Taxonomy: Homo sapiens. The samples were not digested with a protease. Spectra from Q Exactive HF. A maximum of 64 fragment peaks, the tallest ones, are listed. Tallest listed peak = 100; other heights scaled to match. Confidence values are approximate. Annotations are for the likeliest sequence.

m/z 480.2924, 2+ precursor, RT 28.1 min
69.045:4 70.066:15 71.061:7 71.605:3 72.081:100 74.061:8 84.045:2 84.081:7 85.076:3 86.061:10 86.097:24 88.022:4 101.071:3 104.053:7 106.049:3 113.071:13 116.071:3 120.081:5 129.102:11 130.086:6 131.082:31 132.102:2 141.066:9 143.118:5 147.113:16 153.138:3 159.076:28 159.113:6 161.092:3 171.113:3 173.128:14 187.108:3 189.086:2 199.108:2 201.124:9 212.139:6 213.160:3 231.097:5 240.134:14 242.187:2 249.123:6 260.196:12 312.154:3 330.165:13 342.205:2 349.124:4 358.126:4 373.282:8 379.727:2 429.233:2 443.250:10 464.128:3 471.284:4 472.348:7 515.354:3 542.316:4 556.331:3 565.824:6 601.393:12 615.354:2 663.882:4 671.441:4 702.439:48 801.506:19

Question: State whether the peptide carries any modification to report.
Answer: No, nothing to report.

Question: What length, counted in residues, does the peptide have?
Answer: 9 residues in total.

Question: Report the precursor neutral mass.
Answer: By the relation M = (m/z − 1.00728) × 2, M is 958.570 Da.

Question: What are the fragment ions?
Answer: 147.113 is y1 +K, 260.196 is y2 +L, 373.282 is y3 +L, 472.348 is y4 +V, 601.393 is y5 +E, 702.439 is y6 +T, 801.506 is y7 +V, 159.076 is b2 +GT, 129.102 is y1-H2O, 130.086 is y1-NH3, 242.187 is y2-H2O, 141.066 is b2-H2O, 240.134 is b3-H2O, 131.082 is a2, 471.284 is precursor-H2O^2, 173.128 is int. TV-CO, 201.124 is int. TV, 213.160 is int. VL, 231.097 is int. TE, 312.154 is int. VTE-H2O, 330.165 is int. VTE, 429.233 is int. VTEV, 443.250 is int. TEVL, 72.081 is immonium V, 74.061 is immonium T, 84.045 is immonium E-H2O, 84.081 is immonium K-NH3, 86.097 is immonium L/I

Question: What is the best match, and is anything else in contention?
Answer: GTVTEVLLK, 99%

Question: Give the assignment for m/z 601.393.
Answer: For m/z 601.393, the assignment is y5: the last 5 residues (EVLLK), charge 1+.

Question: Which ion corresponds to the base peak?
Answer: Assignment for m/z 72.081: immonium V, i.e. the immonium ion of valine.